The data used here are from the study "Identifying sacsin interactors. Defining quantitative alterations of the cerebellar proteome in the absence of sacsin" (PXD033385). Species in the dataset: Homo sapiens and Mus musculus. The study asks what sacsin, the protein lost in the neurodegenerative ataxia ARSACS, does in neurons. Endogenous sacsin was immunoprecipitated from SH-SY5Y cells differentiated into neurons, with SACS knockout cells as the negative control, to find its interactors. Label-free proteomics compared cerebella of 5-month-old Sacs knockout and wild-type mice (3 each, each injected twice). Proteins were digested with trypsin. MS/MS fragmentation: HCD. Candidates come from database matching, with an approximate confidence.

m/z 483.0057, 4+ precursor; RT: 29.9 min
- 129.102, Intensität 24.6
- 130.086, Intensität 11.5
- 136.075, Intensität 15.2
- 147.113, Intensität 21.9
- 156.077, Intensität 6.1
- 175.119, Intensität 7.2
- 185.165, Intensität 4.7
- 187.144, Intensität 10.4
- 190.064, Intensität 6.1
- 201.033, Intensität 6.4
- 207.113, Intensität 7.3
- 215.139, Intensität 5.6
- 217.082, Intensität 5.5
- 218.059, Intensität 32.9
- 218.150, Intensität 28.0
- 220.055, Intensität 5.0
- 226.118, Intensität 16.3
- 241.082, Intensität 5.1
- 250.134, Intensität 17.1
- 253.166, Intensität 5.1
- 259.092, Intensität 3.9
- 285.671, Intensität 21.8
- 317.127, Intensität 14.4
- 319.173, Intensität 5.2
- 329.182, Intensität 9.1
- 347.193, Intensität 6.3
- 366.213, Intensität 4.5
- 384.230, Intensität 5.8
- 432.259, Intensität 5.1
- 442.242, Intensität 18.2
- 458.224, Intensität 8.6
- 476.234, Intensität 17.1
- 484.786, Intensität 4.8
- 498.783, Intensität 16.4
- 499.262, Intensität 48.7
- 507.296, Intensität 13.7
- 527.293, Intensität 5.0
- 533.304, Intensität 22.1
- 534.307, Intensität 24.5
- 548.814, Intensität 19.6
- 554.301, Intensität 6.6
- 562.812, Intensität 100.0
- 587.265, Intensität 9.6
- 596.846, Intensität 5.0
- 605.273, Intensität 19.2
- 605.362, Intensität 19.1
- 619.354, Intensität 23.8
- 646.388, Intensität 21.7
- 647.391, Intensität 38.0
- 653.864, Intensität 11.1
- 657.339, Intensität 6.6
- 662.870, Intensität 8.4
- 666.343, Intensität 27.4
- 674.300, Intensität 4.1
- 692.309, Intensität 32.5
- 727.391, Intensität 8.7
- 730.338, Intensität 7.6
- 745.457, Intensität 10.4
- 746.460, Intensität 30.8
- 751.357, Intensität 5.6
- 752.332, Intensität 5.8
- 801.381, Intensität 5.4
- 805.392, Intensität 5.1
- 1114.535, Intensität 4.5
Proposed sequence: LRNDVERLQLSEEEAK [99%]
Molecular formula: C80H137N25O30 | Calculated mass: 1927.9963 Da | Mass error: -1.4 ppm | Matched intensity: 55% | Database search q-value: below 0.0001 | Protein: Unconventional myosin-Va (Myo5a, Q99104) | Location: 964-979 | Taxon: Mus musculus
Fragment matches:
147.11  y1
218.15  y2
347.19  y3
476.23  y4
605.27  y5
692.31  y6
805.39  y7
666.34  y11++
499.26  b4
250.13  b4++
442.24  b7++
498.78  b8++
562.81  b9++
619.35  b10++
662.87  b11++
727.39  b12++
129.10  y1-H2O
130.09  y1-NH3
329.18  y3-H2O
458.22  y4-H2O
587.27  y5-H2O
674.30  y6-H2O
657.34  y11-H2O++
253.17  b2-NH3
554.30  b9-NH3++
653.86  b11-H2O++
217.08  internal-SE
241.08  internal-EE-H2O
259.09  internal-EE
527.29  internal-ERLQ
Probable second peptide in the scan: GC(cam)VITISGR, 2+, precursor 481.76. Ions: y1 175.12, b2 218.06, b3 317.13, y3 319.17, y4 432.26, y5 533.30, y6 646.39, y7 745.46